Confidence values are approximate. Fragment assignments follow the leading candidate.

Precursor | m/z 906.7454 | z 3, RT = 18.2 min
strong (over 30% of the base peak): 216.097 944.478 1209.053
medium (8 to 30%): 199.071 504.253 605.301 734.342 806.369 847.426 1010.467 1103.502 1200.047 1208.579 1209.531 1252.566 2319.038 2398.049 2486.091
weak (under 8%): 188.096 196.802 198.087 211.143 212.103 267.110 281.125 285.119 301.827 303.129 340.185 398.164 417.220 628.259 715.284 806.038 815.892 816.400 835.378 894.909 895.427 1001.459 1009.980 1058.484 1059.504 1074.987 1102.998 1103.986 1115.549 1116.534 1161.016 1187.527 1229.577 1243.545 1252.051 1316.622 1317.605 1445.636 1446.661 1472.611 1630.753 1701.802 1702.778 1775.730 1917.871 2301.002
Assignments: 417.220 y4 | 504.253 y5 | 605.301 y6 | 734.342 y7 | 847.426 y8 | 944.478 y9 | 1115.549 y11 | 1229.577 y12 | 1316.622 y13 | 1445.636 y14 | 1630.753 y16 | 815.892 y16 2+ | 1701.802 y17 | 894.909 y18 2+ | 1917.871 y19 | 1009.980 y20 2+ | 1102.998 y22 2+ | 2319.038 y23 | 806.038 y24 3+ | 1252.051 y25 2+ | 216.097 b2 | 303.129 b3 | 1001.459 y20-NH3 2+ | 2301.002 y23-H2O | 2398.049 y24-H2O | 1200.047 y24-NH3 2+ | 2486.091 y25-NH3 | 1243.545 y25-NH3 2+ | 198.087 b2-H2O | 199.071 b2-NH3 | 285.119 b3-H2O | 1472.611 b15-NH3 | 211.143 internal PL | 212.103 internal PN | 340.185 internal PLE | 398.164 internal PNGE | 628.259 internal PNGETE
Peptide matches:
1. NTSPNGETESAGKESNGNPLETSGANR [0.99]
Modified residues: none
Molecular formula: C106H172N36O48
Calculated mass: 2717.2125 Da
Matched intensity: 62%
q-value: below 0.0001
From protein: Uncharacterized protein (SMACR_03887, A0A8S8ZSC4)
Position in protein: 90-116
Precursor neutral mass: 2717.214 Da

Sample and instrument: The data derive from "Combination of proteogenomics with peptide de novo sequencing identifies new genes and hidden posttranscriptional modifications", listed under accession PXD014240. The sample was obtained from Sordaria macrospora. Sample conditions: strain: R19027 (wild type); genotype: wild type; genome: PRJNA391581; material: mycelium; time: 7 days; medium: BMM liquid medium; method: trypsin digestion, pH 8. The protein sample was treated with trypsin for digestion.